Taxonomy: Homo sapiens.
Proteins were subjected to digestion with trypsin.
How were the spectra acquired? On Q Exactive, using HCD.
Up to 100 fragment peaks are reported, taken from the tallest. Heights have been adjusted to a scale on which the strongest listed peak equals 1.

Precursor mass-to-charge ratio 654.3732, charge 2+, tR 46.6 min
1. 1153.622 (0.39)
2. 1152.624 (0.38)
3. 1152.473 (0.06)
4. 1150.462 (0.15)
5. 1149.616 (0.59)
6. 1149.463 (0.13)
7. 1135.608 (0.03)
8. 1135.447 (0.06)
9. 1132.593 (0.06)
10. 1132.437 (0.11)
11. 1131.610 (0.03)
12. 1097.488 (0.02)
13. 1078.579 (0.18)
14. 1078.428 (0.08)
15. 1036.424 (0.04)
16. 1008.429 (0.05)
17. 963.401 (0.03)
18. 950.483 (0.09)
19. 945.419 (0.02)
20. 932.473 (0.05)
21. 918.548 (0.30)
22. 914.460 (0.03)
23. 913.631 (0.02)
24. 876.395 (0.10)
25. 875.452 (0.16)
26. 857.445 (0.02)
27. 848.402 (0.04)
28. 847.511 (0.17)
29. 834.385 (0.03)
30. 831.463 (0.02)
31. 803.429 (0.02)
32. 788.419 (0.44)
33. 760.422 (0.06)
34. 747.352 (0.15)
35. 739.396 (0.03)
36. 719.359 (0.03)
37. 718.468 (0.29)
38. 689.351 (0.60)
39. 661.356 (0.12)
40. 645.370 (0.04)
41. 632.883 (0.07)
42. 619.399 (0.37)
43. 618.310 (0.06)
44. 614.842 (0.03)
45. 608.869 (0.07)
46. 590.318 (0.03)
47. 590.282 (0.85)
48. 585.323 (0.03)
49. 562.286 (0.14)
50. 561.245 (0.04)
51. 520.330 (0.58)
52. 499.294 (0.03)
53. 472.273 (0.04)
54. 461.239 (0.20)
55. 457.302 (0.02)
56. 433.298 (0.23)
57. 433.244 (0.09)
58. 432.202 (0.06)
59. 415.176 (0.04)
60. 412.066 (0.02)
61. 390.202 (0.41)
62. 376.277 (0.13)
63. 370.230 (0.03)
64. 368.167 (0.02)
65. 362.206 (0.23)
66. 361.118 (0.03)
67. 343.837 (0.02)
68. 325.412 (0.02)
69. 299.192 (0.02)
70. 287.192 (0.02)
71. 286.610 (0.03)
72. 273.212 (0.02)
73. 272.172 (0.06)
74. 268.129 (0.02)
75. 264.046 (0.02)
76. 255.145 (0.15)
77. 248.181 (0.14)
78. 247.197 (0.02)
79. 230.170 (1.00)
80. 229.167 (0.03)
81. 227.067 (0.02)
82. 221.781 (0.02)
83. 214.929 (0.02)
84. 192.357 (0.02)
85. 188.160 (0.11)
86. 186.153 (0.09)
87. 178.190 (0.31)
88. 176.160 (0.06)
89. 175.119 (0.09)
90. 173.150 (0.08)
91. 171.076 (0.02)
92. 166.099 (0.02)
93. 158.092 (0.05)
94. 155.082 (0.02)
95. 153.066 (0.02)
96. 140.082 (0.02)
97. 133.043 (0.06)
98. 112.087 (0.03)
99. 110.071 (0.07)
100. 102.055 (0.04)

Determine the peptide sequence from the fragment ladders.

Charge 2+ and m/z 654.3732 put the neutral mass of the precursor at 1306.732 Da.

y ions read from the C-terminal end; the starting point is water plus a proton (19.018):
y1 376.277: +357.259 = K(+229.16)
y2 433.298: +57.021 = G
y3 520.330: +87.032 = S
y4 619.399: +99.069 = V
y5 718.468: +99.069 = V
y6 847.511: +129.043 = E
y7 918.548: +71.037 = A
Intact peptide (MH+) less the final y ion: 389.19 = C(+57.02) with the terminal +229.16

b series, reading in from the N-terminus, initial value a proton (1.007):
b1 390.202: +389.195 = C(+57.02) with the terminal +229.16
b2 461.239: +71.037 = A
b3 590.282: +129.043 = E
b4 689.351: +99.069 = V
b5 788.419: +99.068 = V
b6 875.452: +87.033 = S
b7 932.473: +57.021 = G
Last b -> MH+ - H2O (whole peptide): 357.26 = K(+229.16)

matched_peptide = (+229.16)-C(+57.02)AEVVSGK(+229.16); calculated_mass = 1306.732 Da.

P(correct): 99%
Fragment assignments: y(1) = 376.277, y(2) = 433.298, y(3) = 520.330, y(4) = 619.399, y(5) = 718.468, y(6) = 847.511, y(7) = 918.548, b(1) = 390.202, b(2) = 461.239, b(3) = 590.282, b(4) = 689.351, b(5) = 788.419, b(6) = 875.452, b(7) = 932.473, b(6)-H2O = 857.445, b(7)-H2O = 914.460, a(1) = 362.206, a(2) = 433.244, a(3) = 562.286, a(4) = 661.356, a(5) = 760.422, precursor-H2O++ = 645.370, imm(E) = 102.055, imm(C(cam)) = 133.043, cleaved tag = 230.170